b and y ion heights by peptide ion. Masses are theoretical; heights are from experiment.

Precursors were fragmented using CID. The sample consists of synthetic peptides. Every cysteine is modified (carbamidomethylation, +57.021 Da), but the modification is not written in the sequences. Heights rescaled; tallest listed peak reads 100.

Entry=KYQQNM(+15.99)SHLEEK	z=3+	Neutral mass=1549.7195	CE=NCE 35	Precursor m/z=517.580
#ProductMz,norm. int.,ion
147.1128,2,y1
203.1026,1,y3^2
276.1554,14,y2
292.1656,5,b2
328.1741,3,y5^2
331.6665,1,b5^2
371.6901,3,y6^2
405.1842,11,b6^2
405.1980,11,y3
420.2242,5,b3
445.2078,6,y7^2
448.7002,1,b7^2
502.2293,19,y8^2
518.2820,1,y4
548.2827,2,b4
566.2586,5,y9^2
573.7717,13,b9^2
630.2879,20,y10^2
638.2930,54,b10^2
655.3409,9,y5
662.3256,11,b5
702.8143,91,b11^2
711.8195,100,y11^2
742.3730,9,y6
809.3610,1,b6
889.4084,1,y7
896.3931,2,b7
1003.4513,2,y8
1033.4520,2,b8
1131.5099,2,y9
1275.5786,1,b10

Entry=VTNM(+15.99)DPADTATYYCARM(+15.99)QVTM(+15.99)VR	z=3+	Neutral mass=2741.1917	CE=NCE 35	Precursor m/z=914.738
#ProductMz,norm. int.,ion
274.1874,1,y2
311.1731,1,y5^2
315.1663,1,b3
375.2024,1,y6^2
421.2228,1,y3
462.2017,3,b4
522.2704,1,y4
526.7706,1,y8^2
562.2892,2,y9^2
577.2286,11,b5
621.3389,4,y5
642.3045,4,y10^2
674.2814,2,b6
723.8362,7,y11^2
745.3185,4,b7
749.3975,7,y6
805.3678,8,y12^2
855.8917,8,y13^2
860.3455,9,b8
891.4102,11,y14^2
896.4329,43,y7
941.9341,15,y15^2
961.3931,1,b9
997.4081,2,b17^2
999.4475,11,y16^2
1032.4303,1,b10
1034.9661,3,y17^2
1052.5339,7,y8
1061.4374,1,b18^2
1083.4924,100,y18^2
1110.9716,1,b19^2
1123.5710,1,y9
1141.0060,48,y19^2
1161.4954,1,b20^2
1214.5237,15,y20^2
1271.5450,12,y21^2
1284.5474,1,b22^2
1296.5413,13,b12
1322.0690,1,y22^2
1446.6650,1,y11
1459.6046,1,b13
1690.6724,1,b15

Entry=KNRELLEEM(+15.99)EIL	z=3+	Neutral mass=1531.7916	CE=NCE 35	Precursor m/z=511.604
#ProductMz,norm. int.,ion
200.1268,1,b3^2
243.1452,5,b2
245.1860,6,y2
264.6481,1,b4^2
321.1901,2,b5^2
374.2286,1,y3
377.7321,1,b6^2
399.2463,25,b3
442.2534,2,b7^2
521.2640,1,y4
528.2889,1,b4
580.2924,1,b9^2
641.3729,1,b5
644.8137,30,b10^2
645.8341,8,y10^2
650.3066,1,y5
701.3558,100,b11^2
702.8556,36,y11^2
754.4570,1,b6
779.3491,2,y6
892.4332,8,y7
1159.5776,1,b9

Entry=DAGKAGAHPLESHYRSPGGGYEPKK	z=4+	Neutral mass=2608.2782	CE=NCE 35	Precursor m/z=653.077
#ProductMz,norm. int.,ion
187.0713,2,b2
222.1161,1,b5^2
222.1270,1,y5^3
241.1342,1,y6^3
244.0928,3,b3
251.1552,1,y4^2
260.1413,1,y7^3
269.1366,1,b9^3
275.2078,1,y2
279.1485,1,y8^3
286.1454,1,b7^2
332.6869,2,y5^2
340.5101,9,y10^3
349.8455,1,b11^3
354.6748,21,b8^2
361.1976,1,y6^2
372.1878,40,b4
372.2605,40,y3
378.8561,1,b12^3
389.7083,1,y7^2
392.5438,1,y11^3
403.2012,4,b9^2
418.2191,1,y8^2
424.5424,1,b13^3
443.2249,7,b5
446.8982,1,y12^3
459.7432,7,b10^2
466.7455,2,y9^2
478.8969,1,b14^3
492.5845,4,y13^3
500.2463,2,b6
501.3031,2,y4
510.2614,3,y10^2
521.5952,5,y14^3
524.2645,11,b11^2
530.9305,6,b15^3
564.6094,2,y15^3
567.7805,5,b12^2
571.2834,9,b7
588.3120,6,y11^2
592.2922,17,b17^3
602.3041,10,y16^3
611.2993,4,b18^3
636.3100,16,b13^2
664.3665,1,y5
669.8437,19,y12^2
680.3413,22,y18^3
704.0203,31,y19^3
708.3423,100,b8
717.8417,15,b14^2
721.3879,4,y6
723.0275,57,y20^3
738.3731,15,y13^2
778.4094,5,y7
781.8892,47,y14^2
789.4048,15,y22^3
795.8922,1,b15^2
805.3951,3,b9
821.7315,57,b24^3
832.0911,2,y24^3
835.4308,4,y8
839.4083,5,b16^2
846.4105,66,y15^2
887.9346,8,b17^2
916.4454,3,b18^2
918.4792,1,b10
932.4836,6,y9
944.9561,2,b19^2
951.4789,74,y17^2
973.4668,7,b20^2
1019.5156,5,y10
1020.0083,5,y18^2
1047.5217,8,b11
1054.9985,9,b21^2
1055.5269,9,y19^2
1084.0376,1,y20^2
1119.5198,54,b22^2
1119.5562,54,y21^2
1134.5538,1,b12
1175.6167,1,y11
1247.6329,1,y24^2
1271.6127,1,b13
1338.6801,1,y12
1434.6760,1,b14

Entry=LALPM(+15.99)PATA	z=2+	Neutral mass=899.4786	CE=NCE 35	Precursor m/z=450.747
#ProductMz,norm. int.,ion
185.1284,11,b2
191.1026,6,y2
262.1397,1,y3
298.2125,15,b3
359.1925,95,y4
395.2653,1,b4
506.2279,1,y5
542.3007,100,b5
603.2807,27,y6
639.3535,8,b6
710.3906,9,b7
716.3647,5,y7
787.4019,2,y8
811.4382,23,b8

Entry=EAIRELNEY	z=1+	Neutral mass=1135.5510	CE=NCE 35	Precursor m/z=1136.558
#ProductMz,norm. int.,ion
425.1667,2,y3
470.2722,12,b4
538.2507,2,y4
599.3148,9,b5
667.2933,5,y5
712.3988,5,b6
823.3945,9,y6
826.4418,24,b7
936.4785,9,y7
955.4843,100,b8
1007.5156,67,y8